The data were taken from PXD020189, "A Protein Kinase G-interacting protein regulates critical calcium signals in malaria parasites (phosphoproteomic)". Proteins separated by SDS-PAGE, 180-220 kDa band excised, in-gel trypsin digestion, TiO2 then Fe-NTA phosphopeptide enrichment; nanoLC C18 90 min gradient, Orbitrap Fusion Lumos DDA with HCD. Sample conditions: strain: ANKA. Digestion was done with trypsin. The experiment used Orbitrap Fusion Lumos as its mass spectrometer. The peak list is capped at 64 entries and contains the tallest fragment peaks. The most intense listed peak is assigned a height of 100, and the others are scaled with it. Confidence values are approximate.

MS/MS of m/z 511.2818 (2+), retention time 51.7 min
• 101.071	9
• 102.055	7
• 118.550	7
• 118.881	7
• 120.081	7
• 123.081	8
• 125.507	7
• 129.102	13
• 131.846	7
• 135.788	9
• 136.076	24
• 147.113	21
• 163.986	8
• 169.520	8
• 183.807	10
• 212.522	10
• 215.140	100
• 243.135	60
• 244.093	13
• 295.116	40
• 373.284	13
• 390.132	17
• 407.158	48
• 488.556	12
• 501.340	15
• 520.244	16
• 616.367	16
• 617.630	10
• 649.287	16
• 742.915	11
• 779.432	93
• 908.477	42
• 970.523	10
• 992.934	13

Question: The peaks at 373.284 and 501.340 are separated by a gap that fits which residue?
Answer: The observed gap, 128.056, agrees with the residue mass of glutamine (Q), 128.059.

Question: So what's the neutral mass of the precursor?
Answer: M = (m/z − 1.00728) × 2 = 1020.549 Da.

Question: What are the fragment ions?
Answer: 101.071: imm(Q), 102.055: imm(E), 129.102: y(1)-H2O, 136.076: imm(Y), 147.113: y(1), 215.140: a(2), 243.135: b(2), 244.093: int(DQ), 373.284: y(3), 407.158: int(YDQ), 501.340: y(4), 520.244: int(YDQI), 616.367: y(5), 649.287: b(5), 779.432: y(6), 908.477: y(7)

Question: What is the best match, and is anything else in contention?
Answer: LEYDQIIK, very high